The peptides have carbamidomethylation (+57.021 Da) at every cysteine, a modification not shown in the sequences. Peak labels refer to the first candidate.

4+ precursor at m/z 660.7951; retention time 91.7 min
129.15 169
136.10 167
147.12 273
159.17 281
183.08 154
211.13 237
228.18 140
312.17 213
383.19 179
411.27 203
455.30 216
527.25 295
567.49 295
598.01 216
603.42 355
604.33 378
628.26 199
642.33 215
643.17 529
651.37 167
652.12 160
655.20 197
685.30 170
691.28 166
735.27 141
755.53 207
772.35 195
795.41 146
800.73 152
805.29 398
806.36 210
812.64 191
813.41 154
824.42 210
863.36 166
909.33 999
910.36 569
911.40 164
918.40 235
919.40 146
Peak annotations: 312.17 y2 +HR | 604.33 y4 +EY | 691.28 y5 +S | 918.40 y7 +LN | 598.01 y9²⁺ +YL | 755.53 y11²⁺ +WE | 228.18 b2 +AR | 527.25 b5 +PSD | 628.26 b6 +T | 685.30 b7 +G | 772.35 b8 +S | 211.13 b2-NH3 | 909.33 b16-H2O²⁺ | 805.29 y6 or b14²⁺ | 136.10 imm. Y | 159.17 imm. W | 919.40 y7+i
Rank 1: ARPSDTGSDEDWEYLLNSEYHR
Probability: 99%
Modified residues: none | Theoretical neutral mass: 2639.1524 Da | Explained intensity: 47% | Cleavages seen: 11 of 21 | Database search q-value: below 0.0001 | Protein match: Anaphase-promoting complex subunit 1 (Anapc1, P53995) | Residues: 696-717 | Species: Mus musculus | Precursor neutral mass: 2639.151 Da

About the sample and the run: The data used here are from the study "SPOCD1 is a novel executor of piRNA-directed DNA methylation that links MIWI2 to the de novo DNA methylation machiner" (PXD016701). Sample species: Mus musculus. Conditions of this sample: material: foetal testis; time: embryonic day 16.5; genotype: Spocd1 HA-tagged (Spocd1HA/+); treatment: benzonase; extract: anti-HA immunoprecipitation. enzyme=trypsin. Data were collected with HCD fragmentation on Orbitrap Fusion Lumos. Fragment tolerance: 0.5 m/z.